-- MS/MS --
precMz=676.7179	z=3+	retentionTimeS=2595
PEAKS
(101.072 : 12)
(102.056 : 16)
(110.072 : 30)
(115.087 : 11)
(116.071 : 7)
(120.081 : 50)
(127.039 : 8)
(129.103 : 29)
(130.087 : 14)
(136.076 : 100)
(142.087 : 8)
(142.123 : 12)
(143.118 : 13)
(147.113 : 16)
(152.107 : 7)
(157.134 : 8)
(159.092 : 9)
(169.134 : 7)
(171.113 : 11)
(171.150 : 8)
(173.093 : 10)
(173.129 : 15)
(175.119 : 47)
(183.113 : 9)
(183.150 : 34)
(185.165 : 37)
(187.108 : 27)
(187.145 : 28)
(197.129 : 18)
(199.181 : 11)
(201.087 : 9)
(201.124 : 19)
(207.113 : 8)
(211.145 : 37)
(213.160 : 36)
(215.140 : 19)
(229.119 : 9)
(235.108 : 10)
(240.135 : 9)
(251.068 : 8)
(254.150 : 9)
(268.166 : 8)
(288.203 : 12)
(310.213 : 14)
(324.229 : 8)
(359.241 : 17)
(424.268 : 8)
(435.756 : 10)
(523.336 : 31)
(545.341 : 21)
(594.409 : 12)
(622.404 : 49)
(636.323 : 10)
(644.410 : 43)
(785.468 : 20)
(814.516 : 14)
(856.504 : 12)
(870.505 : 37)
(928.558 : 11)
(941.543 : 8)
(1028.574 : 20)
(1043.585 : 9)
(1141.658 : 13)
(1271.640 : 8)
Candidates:
1. RGPLVVYAEDNGIVK(+58.01)ALR [medium]
Ions assigned:
mz,ion
102.056,imm E
136.076,imm Y
175.119,y1
268.166,internal-GPL
288.203,y2
310.213,internal-PLV
359.241,y3
424.268,b4
523.336,b5
545.341,y4
594.409,a6
622.404,b6
636.323,b12++
644.410,y5
785.468,b7
814.516,y7
856.504,b8
928.558,y8
1043.585,y9
1271.640,b12

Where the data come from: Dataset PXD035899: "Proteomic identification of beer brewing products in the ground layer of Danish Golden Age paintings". Palaeoproteomic analysis of the ground layer of canvas paintings from the Danish Golden Age, to identify the protein-based materials used. Samples from ten paintings were digested and measured by LC-MS/MS alongside laboratory blanks, and the data were also processed with a metabolomics workflow. The peptides result from digestion with trypsin. Run on Q Exactive HF, fragmented with HCD.